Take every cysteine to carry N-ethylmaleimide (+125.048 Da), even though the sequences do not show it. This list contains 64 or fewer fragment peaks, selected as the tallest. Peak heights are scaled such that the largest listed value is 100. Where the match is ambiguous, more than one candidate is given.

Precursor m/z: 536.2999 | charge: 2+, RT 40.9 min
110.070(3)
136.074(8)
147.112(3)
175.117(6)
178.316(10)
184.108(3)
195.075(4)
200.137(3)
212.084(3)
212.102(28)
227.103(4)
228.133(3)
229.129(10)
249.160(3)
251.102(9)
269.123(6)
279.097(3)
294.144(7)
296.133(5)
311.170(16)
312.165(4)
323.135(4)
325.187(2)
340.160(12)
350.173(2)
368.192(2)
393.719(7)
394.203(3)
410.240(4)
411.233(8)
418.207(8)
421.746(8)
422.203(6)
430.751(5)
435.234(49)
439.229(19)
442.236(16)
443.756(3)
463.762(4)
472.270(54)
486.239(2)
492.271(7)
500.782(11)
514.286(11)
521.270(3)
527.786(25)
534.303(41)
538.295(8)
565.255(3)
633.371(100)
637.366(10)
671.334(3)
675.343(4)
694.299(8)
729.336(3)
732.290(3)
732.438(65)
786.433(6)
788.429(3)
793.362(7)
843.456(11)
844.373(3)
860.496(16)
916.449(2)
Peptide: AGT[-18.0106]QVVVPYR - 90%
Formula: C49H78N14O13
Theoretical neutral mass: 1070.5873 Da
Intensity explained: 76%
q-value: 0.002
Order not fixed by the main ion series: P8-Y9
Matched peaks: {"136.074": "immonium Y", "175.117": "y1", "184.108": "a3", "200.137": "internal QV-28", "212.102": "b3", "228.133": "internal QV", "269.123": "internal GT[-18.0106]Q", "311.170": "internal T[-18.0106]QV", "312.165": "a4", "323.135": "b4-17", "340.160": "b4", "368.192": "internal GT[-18.0106]QV", "410.240": "internal T[-18.0106]QVV", "411.233": "a5", "418.207": "y3-17", "422.203": "b5-17", "430.751": "y7^2", "435.234": "y3", "439.229": "b5", "463.762": "y8-17^2", "472.270": "y8^2", "492.271": "y9-17^2", "500.782": "y9^2", "521.270": "b6-17", "527.786": "p-17^2", "534.303": "y4", "538.295": "b6", "633.371": "y5", "637.366": "b7", "732.438": "y6", "860.496": "y7"}

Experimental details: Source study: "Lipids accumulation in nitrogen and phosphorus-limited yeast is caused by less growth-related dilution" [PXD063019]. Species listed for the study: Yarrowia lipolytica and Rhodotorula toruloides. Conditions of this sample: strain: IFO0880; material: cells; method: label-free data-dependent acquisition, Orbitrap Fusion Lumos. The protease used was trypsin. Fragment ions were generated by HCD.